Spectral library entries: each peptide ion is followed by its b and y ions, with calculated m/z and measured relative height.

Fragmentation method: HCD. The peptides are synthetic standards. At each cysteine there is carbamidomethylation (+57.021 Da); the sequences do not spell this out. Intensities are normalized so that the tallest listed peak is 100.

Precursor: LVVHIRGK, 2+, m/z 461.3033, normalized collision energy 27
mz 147.113 | intensity 21.6 | annotation y1 / mz 204.134 | intensity 3.9 | annotation y2 / mz 213.160 | intensity 35.6 | annotation b2
mz 305.693 | intensity 24.2 | annotation y5^2 / mz 312.228 | intensity 4.5 | annotation b3 / mz 355.227 | intensity 100.0 | annotation y6^2
mz 404.761 | intensity 22.2 | annotation y7^2 / mz 449.287 | intensity 4.2 | annotation b4 / mz 473.319 | intensity 20.7 | annotation y4
mz 610.378 | intensity 41.7 | annotation y5 / mz 709.447 | intensity 64.5 | annotation y6

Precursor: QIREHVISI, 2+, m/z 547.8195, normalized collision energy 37
mz 110.071 | intensity 10.7 | annotation imm. H / mz 132.102 | intensity 9.1 | annotation y1 / mz 219.134 | intensity 22.2 | annotation y2
mz 332.680 | intensity 48.1 | annotation b5^2 / mz 382.214 | intensity 14.6 | annotation b6^2 / mz 527.294 | intensity 6.4 | annotation b4
mz 664.353 | intensity 100.0 | annotation b5 / mz 763.421 | intensity 29.0 | annotation b6 / mz 876.505 | intensity 3.7 | annotation b7

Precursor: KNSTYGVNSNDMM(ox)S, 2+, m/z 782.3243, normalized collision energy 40
mz 106.050 | intensity 2.2 | annotation y1 / mz 243.145 | intensity 28.1 | annotation b2 / mz 253.085 | intensity 100.0 | annotation y2
mz 330.177 | intensity 15.9 | annotation b3 / mz 384.126 | intensity 14.6 | annotation y3 / mz 431.225 | intensity 8.6 | annotation b4
mz 476.230 | intensity 4.4 | annotation b9^2 / mz 590.765 | intensity 5.5 | annotation b11^2 / mz 594.288 | intensity 19.9 | annotation b5
mz 651.310 | intensity 19.0 | annotation b6 / mz 750.378 | intensity 38.5 | annotation b7 / mz 864.421 | intensity 14.1 | annotation b8
mz 951.453 | intensity 5.3 | annotation b9 / mz 1065.496 | intensity 3.0 | annotation b10 / mz 1180.523 | intensity 20.3 | annotation b11

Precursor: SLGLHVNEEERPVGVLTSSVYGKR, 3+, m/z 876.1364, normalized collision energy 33
mz 175.119 | intensity 36.5 | annotation y1 / mz 201.123 | intensity 14.2 | annotation b2 / mz 258.145 | intensity 43.9 | annotation b3
mz 508.288 | intensity 29.3 | annotation b5 / mz 523.299 | intensity 3.5 | annotation y4 / mz 607.356 | intensity 14.0 | annotation b6
mz 632.818 | intensity 9.8 | annotation b11^2 / mz 730.878 | intensity 6.0 | annotation b13^2 / mz 759.389 | intensity 4.2 | annotation b14^2
mz 759.941 | intensity 9.9 | annotation y14^2 / mz 796.431 | intensity 5.7 | annotation y7 / mz 824.462 | intensity 15.2 | annotation y15^2
mz 850.442 | intensity 6.1 | annotation b8 / mz 888.984 | intensity 12.0 | annotation y16^2 / mz 897.479 | intensity 7.1 | annotation y8
mz 953.505 | intensity 9.1 | annotation y17^2 / mz 979.484 | intensity 6.1 | annotation b9 / mz 1010.527 | intensity 100.0 | annotation y18^2
mz 1052.555 | intensity 4.8 | annotation b20^2 / mz 1060.061 | intensity 84.2 | annotation y19^2 / mz 1128.590 | intensity 57.6 | annotation y20^2
mz 1213.643 | intensity 18.9 | annotation y22^2 / mz 1362.774 | intensity 11.1 | annotation y13

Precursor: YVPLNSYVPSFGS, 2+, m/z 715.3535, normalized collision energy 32
mz 106.050 | intensity 6.7 | annotation y1 / mz 163.071 | intensity 15.9 | annotation y2 / mz 263.139 | intensity 15.0 | annotation b2
mz 310.140 | intensity 24.4 | annotation y3 / mz 360.192 | intensity 2.3 | annotation b3 / mz 397.172 | intensity 8.0 | annotation y4
mz 494.225 | intensity 100.0 | annotation y5 / mz 593.293 | intensity 12.6 | annotation y6 / mz 674.351 | intensity 52.6 | annotation b6
mz 837.414 | intensity 18.4 | annotation b7 / mz 936.483 | intensity 7.5 | annotation b8 / mz 1120.567 | intensity 2.8 | annotation b10

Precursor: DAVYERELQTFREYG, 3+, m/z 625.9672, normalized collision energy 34
mz 187.071 | intensity 33.6 | annotation b2 / mz 239.103 | intensity 2.5 | annotation y2 / mz 286.140 | intensity 8.2 | annotation b3
mz 524.246 | intensity 2.0 | annotation y4 / mz 649.828 | intensity 9.9 | annotation y10^2 / mz 671.315 | intensity 6.1 | annotation y5
mz 676.828 | intensity 2.5 | annotation b11^2 / mz 714.349 | intensity 19.9 | annotation y11^2 / mz 772.362 | intensity 13.7 | annotation y6
mz 795.881 | intensity 100.0 | annotation y12^2 / mz 819.400 | intensity 4.1 | annotation b13^2 / mz 845.415 | intensity 39.1 | annotation y13^2
mz 863.389 | intensity 2.9 | annotation b7 / mz 900.421 | intensity 6.0 | annotation y7 / mz 976.473 | intensity 1.1 | annotation b8
mz 1013.505 | intensity 1.8 | annotation y8 / mz 1142.548 | intensity 1.5 | annotation y9

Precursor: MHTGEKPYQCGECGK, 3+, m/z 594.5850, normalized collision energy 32
mz 147.113 | intensity 7.2 | annotation y1 / mz 204.134 | intensity 9.5 | annotation y2 / mz 269.107 | intensity 100.0 | annotation b2
mz 364.165 | intensity 13.9 | annotation y3 / mz 370.154 | intensity 11.1 | annotation b3 / mz 472.718 | intensity 2.1 | annotation b8^2
mz 493.208 | intensity 3.0 | annotation y4 / mz 549.721 | intensity 10.7 | annotation y9^2 / mz 550.229 | intensity 17.0 | annotation y5
mz 556.218 | intensity 4.0 | annotation b5 / mz 613.768 | intensity 13.1 | annotation y10^2 / mz 678.290 | intensity 2.4 | annotation y11^2
mz 684.313 | intensity 2.9 | annotation b6 / mz 706.800 | intensity 25.8 | annotation y12^2 / mz 709.795 | intensity 2.1 | annotation b12^2
mz 710.260 | intensity 20.2 | annotation y6 / mz 757.324 | intensity 97.1 | annotation y13^2 / mz 781.366 | intensity 2.9 | annotation b7
mz 825.854 | intensity 15.6 | annotation y14^2 / mz 838.318 | intensity 7.5 | annotation y7 / mz 1001.382 | intensity 6.0 | annotation y8
mz 1098.434 | intensity 33.0 | annotation y9

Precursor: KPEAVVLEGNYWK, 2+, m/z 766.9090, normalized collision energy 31
mz 147.113 | intensity 67.9 | annotation y1 / mz 226.155 | intensity 53.2 | annotation b2 / mz 333.192 | intensity 75.5 | annotation y2
mz 355.198 | intensity 17.3 | annotation b3 / mz 426.235 | intensity 27.1 | annotation b4 / mz 525.303 | intensity 45.0 | annotation b5
mz 600.817 | intensity 9.4 | annotation b11^2 / mz 610.298 | intensity 12.2 | annotation y4 / mz 624.372 | intensity 39.1 | annotation b6
mz 667.320 | intensity 50.2 | annotation y5 / mz 702.862 | intensity 29.8 | annotation y12^2 / mz 737.456 | intensity 22.5 | annotation b7
mz 796.362 | intensity 40.3 | annotation y6 / mz 866.498 | intensity 20.3 | annotation b8 / mz 909.446 | intensity 80.5 | annotation y7
mz 923.520 | intensity 14.7 | annotation b9 / mz 1008.515 | intensity 100.0 | annotation y8 / mz 1037.563 | intensity 50.4 | annotation b10
mz 1107.583 | intensity 39.1 | annotation y9 / mz 1178.620 | intensity 60.0 | annotation y10 / mz 1200.626 | intensity 48.2 | annotation b11
mz 1307.663 | intensity 47.2 | annotation y11 / mz 1386.705 | intensity 9.9 | annotation b12 / mz 1404.716 | intensity 86.7 | annotation y12